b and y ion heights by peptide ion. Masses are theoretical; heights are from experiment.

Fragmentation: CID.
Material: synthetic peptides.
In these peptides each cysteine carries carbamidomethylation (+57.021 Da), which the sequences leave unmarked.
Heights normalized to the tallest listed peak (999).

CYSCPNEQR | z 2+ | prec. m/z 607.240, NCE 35
175.119 10 y1
303.178 137 y2
322.162 9 y5++
324.101 370 b2
402.177 16 y6++
411.133 302 b3
432.220 43 y3
445.693 29 y7++
527.225 32 y8++
546.263 43 y4
571.164 227 b4
643.316 999 y5
668.217 5 b5
782.260 24 b6
803.346 404 y6
890.378 990 y7
911.302 79 b7
1039.361 24 b8
1053.442 7 y8

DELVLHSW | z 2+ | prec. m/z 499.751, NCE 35
205.097 45 y1
245.077 536 b2
292.129 148 y2
321.174 2 y5++
358.161 510 b3
377.716 45 y6++
397.706 2 b7++
429.188 300 y3
442.237 13 y7++
457.229 653 b4
542.272 999 y4
570.313 110 b5
641.341 616 y5
707.372 162 b6
754.425 698 y6
794.404 70 b7
883.467 1 y7

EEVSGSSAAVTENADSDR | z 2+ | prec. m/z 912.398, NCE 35
259.092 9 b2
290.146 15 y2
358.161 43 b3
377.178 273 y3
445.193 22 b4
492.205 159 y4
502.214 21 b5
539.244 4 y10++
563.242 138 y5
589.246 40 b6
618.279 17 y12++
676.278 47 b7
677.285 725 y6
690.305 15 y14++
733.821 134 y15++
747.316 133 b8
783.356 303 y16++
806.328 480 y7
818.353 286 b9
847.877 17 y17++
907.375 101 y8
917.421 26 b10
1006.444 999 y9
1018.469 96 b11
1077.481 978 y10
1147.511 84 b12
1148.518 441 y11
1235.550 384 y12
1261.554 40 b13
1322.582 137 y13
1332.591 64 b14
1379.603 201 y14
1447.618 64 b15
1466.635 262 y15
1534.650 13 b16
1565.704 19 y16
1649.677 32 b17

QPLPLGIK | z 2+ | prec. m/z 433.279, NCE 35
147.113 164 y1
226.119 7 b2
260.197 47 y2
264.181 22 y5++
317.218 185 y3
339.203 77 b3
369.250 29 y7++
527.355 999 y5
549.340 11 b5
606.361 58 b6
640.439 37 y6
719.445 23 b7
737.492 19 y7

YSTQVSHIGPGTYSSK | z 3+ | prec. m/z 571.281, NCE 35
234.145 4 y2
251.103 70 b2
293.148 1 y5++
321.177 6 y3
352.150 2 b3
370.185 107 y7++
398.695 20 y8++
402.188 18 b7++
455.237 62 y9++
458.730 15 b8++
480.209 14 b4
484.240 10 y4
487.241 56 b9++
523.767 83 y10++
535.767 15 b10++
564.278 8 b11++
579.277 9 b5
585.288 10 y5
614.801 6 b12++
616.817 334 y12++
642.309 21 y6
666.309 17 b6
680.846 234 y13++
696.333 2 b13++
731.370 999 y14++
739.362 138 y7
774.886 310 y15++
783.365 2 b15++
796.384 136 y8
803.368 27 b7
909.468 61 y9
916.452 9 b8
973.474 24 b9
1070.526 1 b10
1133.559 1 y11
1228.596 1 b12
1232.627 1 y12

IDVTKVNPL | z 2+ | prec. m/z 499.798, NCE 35
229.118 593 b2
229.155 593 y2
279.168 1 b5++
328.187 112 b3
336.208 1 y6++
343.198 50 y3
385.724 145 b7++
385.742 145 y7++
429.234 70 b4
434.250 141 b8++
442.266 44 y4
443.256 24 y8++
557.329 35 b5
570.361 128 y5
656.398 55 b6
671.409 444 y6
770.441 999 b7
770.477 999 y7
867.493 12 b8
885.504 127 y8

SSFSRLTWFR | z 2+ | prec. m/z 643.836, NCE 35
283.140 127 b5++
322.140 226 b3
322.187 226 y2
339.682 22 b6++
390.206 66 b7++
409.172 115 b4
439.753 51 y6++
483.246 150 b8++
483.269 150 y7++
508.267 458 y3
556.780 510 b9++
556.804 510 y8++
565.273 565 b5
600.320 682 y9++
609.314 752 y4
678.357 275 b6
722.398 897 y5
779.405 412 b7
878.500 101 y6
965.484 699 b8
965.532 699 y7
1112.552 999 b9
1112.600 999 y8
1199.632 23 y9

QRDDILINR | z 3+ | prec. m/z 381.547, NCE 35
143.087 1 b2++
175.119 21 y1
201.627 118 y3++
258.114 639 b4++
258.169 639 y4++
285.167 5 b2
289.162 247 y2
314.656 306 b5++
314.711 306 y5++
371.198 703 b6++
372.224 247 y6++
400.194 7 b3
402.246 999 y3
427.740 115 b7++
429.738 4 y7++
484.762 15 b8++
507.788 2 y8++
515.221 598 b4
515.330 598 y4
628.305 494 b5
628.414 494 y5
741.389 79 b6
743.441 4 y6